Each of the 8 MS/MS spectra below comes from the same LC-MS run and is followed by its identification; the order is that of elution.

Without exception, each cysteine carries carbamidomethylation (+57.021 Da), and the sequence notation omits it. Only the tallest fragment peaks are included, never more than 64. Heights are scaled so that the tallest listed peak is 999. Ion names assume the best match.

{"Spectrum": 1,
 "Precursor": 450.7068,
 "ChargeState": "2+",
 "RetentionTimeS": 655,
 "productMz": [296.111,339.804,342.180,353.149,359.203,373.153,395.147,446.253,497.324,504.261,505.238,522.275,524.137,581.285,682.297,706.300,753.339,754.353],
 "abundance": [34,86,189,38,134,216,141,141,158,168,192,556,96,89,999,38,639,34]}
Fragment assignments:
  359.20 y3 +SPR
  522.28 y4 +Y
  682.30 y5 +C
  753.34 y6 +A
  342.18 y3-NH3
  504.26 y4-H2O
  505.24 y4-NH3
Leading candidate: FACYSPR
ID confidence: very strong, 99%

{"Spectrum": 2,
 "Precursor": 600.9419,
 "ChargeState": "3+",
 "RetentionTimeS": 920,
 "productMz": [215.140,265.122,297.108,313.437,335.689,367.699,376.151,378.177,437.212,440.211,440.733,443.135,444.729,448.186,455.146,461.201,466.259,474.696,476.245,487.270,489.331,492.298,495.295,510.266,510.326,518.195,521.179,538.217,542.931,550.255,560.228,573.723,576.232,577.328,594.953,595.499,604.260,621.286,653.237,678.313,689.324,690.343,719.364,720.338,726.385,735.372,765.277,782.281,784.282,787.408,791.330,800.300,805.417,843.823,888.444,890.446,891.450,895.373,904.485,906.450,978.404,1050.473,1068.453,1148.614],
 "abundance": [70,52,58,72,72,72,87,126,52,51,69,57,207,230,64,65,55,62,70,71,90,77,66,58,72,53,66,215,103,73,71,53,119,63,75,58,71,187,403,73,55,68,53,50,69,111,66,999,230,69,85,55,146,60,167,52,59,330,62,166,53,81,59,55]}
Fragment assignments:
  378.18 y3 +CAK
  538.22 y4 +C
  653.24 y5 +D
  782.28 y6 +E
  895.37 y7 +L
  448.19 y7 2+
  805.42 b7
  906.45 b8 +T
  510.27 b9 2+ +L
  521.18 y4-NH3
  978.40 y8-H2O
  787.41 b7-H2O
  888.44 b8-H2O
  444.73 b8-H2O 2+
  215.14 internal TL
  518.20 internal LEDC
  550.26 internal KEYE
Leading candidate: LAKEYEATLEDCCAK
ID confidence: strong, 90%

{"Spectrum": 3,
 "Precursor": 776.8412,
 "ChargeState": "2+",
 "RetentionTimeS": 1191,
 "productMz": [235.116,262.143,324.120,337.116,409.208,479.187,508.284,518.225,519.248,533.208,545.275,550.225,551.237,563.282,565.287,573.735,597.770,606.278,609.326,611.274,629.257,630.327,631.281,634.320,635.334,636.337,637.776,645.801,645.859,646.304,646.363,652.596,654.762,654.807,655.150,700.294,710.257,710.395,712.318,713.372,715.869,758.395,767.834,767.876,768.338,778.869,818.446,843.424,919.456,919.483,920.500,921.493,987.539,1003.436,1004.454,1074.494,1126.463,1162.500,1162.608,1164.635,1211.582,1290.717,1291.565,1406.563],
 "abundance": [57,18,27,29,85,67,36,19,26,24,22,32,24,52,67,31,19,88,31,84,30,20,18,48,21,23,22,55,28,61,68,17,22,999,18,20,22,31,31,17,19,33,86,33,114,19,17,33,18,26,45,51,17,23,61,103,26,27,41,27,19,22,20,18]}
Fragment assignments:
  262.14 y2 +DK
  409.21 y3 +F
  508.28 y4 +V
  609.33 y5 +T
  843.42 y7 +YA
  1003.44 y8 +C
  1074.49 y9 +A
  606.28 y10 2+ +H
  654.81 y11 2+ +P
  712.32 y12 2+ +D
  479.19 b4
  550.23 b5 +A
  710.26 b6 +C
  1406.56 b12
  597.77 y10-NH3 2+
  645.80 y11-H2O 2+
  646.30 y11-NH3 2+
  324.12 b3-H2O
  1126.46 b10-H2O
  767.83 parent-H2O 2+
  768.34 parent-NH3 2+
Leading candidate: EDPHACYATVFDK
ID confidence: very strong, 99%

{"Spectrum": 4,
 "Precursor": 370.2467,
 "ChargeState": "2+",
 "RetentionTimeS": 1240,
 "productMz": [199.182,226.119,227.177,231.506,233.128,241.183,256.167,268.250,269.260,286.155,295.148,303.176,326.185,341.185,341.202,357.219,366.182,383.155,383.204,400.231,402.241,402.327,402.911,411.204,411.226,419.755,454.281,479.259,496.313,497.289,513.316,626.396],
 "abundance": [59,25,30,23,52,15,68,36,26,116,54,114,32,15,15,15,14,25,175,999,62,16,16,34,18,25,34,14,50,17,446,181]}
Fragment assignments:
  303.18 y3 +GAR
  400.23 y4 +P
  513.32 y5 +L
  626.40 y6 +L
  227.18 b2 +LL
  286.16 y3-NH3
  383.20 y4-NH3
  199.18 a2
  226.12 internal PGA
Leading candidate: LLLPGAR
ID confidence: very strong, 98%

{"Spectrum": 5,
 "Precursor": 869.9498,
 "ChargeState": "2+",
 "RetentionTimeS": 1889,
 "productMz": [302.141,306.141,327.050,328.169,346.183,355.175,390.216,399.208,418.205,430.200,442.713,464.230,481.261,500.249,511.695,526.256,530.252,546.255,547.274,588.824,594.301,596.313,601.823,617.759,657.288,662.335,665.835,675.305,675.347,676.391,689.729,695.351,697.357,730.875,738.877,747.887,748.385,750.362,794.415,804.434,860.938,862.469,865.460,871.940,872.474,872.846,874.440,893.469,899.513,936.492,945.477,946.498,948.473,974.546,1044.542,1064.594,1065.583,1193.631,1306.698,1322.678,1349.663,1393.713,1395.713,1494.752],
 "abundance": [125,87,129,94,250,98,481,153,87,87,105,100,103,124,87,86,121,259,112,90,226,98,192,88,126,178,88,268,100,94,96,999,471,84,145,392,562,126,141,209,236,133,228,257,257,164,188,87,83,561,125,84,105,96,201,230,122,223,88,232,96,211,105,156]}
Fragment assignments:
  390.22 y3 +WGK
  594.30 y5 +GF
  695.35 y6 +T
  794.42 y7 +V
  865.46 y8 +A
  936.49 y9 +A
  1064.59 y10 +K
  1193.63 y11 +E
  1322.68 y12 +E
  1393.71 y13 +A
  697.36 y13 2+
  1494.75 y14 +T
  747.89 y14 2+
  804.43 y15 2+ +L
  346.18 b3 +MLT
  546.26 b5 +AE
  675.31 b6 +E
  874.44 b8 +KA
  945.48 b9 +A
  1044.54 b10 +V
  1349.66 b13 +TGF
  675.35 b13 2+
  738.88 y14-H2O 2+
  328.17 b3-H2O
  399.21 b4-H2O
  657.29 b6-H2O
  464.23 b9-H2O 2+
  860.94 parent-H2O 2+
  748.39 y14 2+ isotope
Leading candidate: MLTAEEKAAVTGFWGK
ID confidence: very strong, 99%

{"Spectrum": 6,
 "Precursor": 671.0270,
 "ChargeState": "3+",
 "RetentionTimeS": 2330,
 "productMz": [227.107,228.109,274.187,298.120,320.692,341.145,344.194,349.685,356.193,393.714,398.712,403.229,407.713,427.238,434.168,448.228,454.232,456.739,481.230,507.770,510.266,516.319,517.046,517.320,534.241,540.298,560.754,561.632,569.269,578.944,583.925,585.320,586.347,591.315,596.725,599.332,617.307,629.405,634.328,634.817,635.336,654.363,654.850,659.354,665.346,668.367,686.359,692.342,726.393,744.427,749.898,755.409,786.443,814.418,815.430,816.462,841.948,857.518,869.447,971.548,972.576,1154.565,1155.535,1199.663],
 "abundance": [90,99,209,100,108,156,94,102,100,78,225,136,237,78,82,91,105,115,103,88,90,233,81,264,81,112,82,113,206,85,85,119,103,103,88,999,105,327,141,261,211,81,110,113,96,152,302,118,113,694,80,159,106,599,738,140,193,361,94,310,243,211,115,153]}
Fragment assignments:
  274.19 y2 +VR
  403.23 y3 +E
  516.32 y4 +L
  629.41 y5 +L
  744.43 y6 +D
  857.52 y7 +L
  971.55 y8 +N
  599.33 y10 2+ +PE
  585.32 b4
  686.36 b5 +T
  814.42 b6 +Q
  407.71 b6 2+
  1154.57 b9 +PEN
  634.33 b10 2+ +L
  869.45 b14 2+
  654.36 y11-H2O 2+
  654.85 y11-NH3 2+
  398.71 b6-H2O 2+
  569.27 b9-NH3 2+
  665.35 parent-NH3 3+
  341.15 internal PEN
  454.23 internal PENL
Leading candidate: LREWTQPENLDLLEVR
ID confidence: very strong, 99%

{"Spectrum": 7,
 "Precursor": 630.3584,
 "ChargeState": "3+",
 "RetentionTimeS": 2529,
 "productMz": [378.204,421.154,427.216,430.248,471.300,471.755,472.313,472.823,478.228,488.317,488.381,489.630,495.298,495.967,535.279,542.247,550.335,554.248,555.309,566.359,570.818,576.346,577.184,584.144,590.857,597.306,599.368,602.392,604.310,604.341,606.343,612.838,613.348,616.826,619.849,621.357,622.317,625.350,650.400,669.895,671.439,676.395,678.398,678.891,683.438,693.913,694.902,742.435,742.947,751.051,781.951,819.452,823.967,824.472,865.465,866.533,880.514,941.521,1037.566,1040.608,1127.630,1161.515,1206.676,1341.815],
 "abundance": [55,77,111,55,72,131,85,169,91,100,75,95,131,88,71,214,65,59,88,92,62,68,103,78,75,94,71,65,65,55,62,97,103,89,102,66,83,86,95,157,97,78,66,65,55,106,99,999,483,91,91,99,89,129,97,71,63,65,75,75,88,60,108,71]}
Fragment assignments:
  602.39 y5
  650.40 y11 2+
  693.91 y12 2+ +S
  742.44 y13 2+ +P
  495.30 y13 3+
  823.97 y14 2+ +Y
  880.51 y15 2+ +L
  683.44 y6-H2O
  378.20 a3
  427.22 internal PSLE
  542.25 internal PSLED
  824.47 y14 2+ isotope
Leading candidate: [+42.0106]-SLYPSLEDLKVDKVIK
ID confidence: strong, 90%

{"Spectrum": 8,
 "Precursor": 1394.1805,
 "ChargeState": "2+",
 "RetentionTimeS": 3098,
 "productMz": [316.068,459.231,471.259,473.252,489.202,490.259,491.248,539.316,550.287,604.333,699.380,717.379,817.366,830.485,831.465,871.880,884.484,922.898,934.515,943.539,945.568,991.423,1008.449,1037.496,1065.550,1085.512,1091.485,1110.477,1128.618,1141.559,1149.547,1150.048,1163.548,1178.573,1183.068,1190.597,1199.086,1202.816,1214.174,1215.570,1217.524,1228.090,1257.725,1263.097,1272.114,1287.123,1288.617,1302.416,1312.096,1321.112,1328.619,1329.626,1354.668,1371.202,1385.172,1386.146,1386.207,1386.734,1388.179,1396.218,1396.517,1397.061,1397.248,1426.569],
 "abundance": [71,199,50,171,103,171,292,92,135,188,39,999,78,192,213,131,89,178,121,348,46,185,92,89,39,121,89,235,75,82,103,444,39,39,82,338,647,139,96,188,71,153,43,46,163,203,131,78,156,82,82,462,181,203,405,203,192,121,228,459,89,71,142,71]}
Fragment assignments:
  490.26 y5
  717.38 y7 +NL
  943.54 y9 +LL
  1128.62 y11 +NA
  1287.12 y24 2+
  1008.45 b9
  922.90 b17 2+
  1149.55 b21 2+
  1199.09 b22 2+ +V
  1328.62 b25 2+ +GSD
  699.38 y7-H2O
  1091.49 b10-H2O
  1190.60 b22-NH3 2+
  1385.17 parent-H2O 2+
  489.20 internal IMED
Leading candidate: TLSSMIMEDTSGDYKNALLNLVGSDL
ID confidence: strong, 90%

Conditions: The sample is from Ovis aries. Proteolytic enzyme: trypsin. Which instrument? timsTOF Pro.